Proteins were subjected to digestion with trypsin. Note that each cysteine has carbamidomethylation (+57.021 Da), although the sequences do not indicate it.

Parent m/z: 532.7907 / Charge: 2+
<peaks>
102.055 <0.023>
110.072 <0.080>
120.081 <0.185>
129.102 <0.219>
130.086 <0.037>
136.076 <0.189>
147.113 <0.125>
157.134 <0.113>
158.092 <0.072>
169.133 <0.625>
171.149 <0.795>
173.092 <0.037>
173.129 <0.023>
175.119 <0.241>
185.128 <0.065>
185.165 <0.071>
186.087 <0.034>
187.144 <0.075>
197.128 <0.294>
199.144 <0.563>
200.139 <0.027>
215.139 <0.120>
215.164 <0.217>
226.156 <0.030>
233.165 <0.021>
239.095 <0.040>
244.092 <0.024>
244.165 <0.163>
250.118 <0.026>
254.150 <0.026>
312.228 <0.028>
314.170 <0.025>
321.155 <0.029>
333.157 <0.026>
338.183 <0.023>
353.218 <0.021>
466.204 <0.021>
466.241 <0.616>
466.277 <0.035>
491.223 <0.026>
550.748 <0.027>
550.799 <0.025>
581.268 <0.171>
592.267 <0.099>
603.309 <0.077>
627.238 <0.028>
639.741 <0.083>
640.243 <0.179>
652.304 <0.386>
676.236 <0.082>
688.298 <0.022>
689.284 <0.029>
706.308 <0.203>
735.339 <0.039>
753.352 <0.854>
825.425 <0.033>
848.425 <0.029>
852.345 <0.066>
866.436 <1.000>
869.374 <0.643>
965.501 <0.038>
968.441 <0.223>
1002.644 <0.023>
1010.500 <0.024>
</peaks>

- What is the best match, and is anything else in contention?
  VVITADGAYR (99%)

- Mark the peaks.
  136.076 → imm. Y
158.092 → y1-NH3+
171.149 → a2+
173.092 → int TA
175.119 → y1+
187.144 → int IT-CO
197.128 → int IT-H2O
199.144 → b2+
215.139 → int IT
244.092 → int ADG
312.228 → b3+
321.155 → y2-NH3+
338.183 → y2+
466.241 → y4+
581.268 → y5+
652.304 → y6+
735.339 → y7-H2O+
753.352 → y7+
848.425 → y8-H2O+
866.436 → y8+
965.501 → y9+

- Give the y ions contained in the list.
  y1, y2, y4, y5, y6, y7, y8 and y9.

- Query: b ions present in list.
  b2 and b3.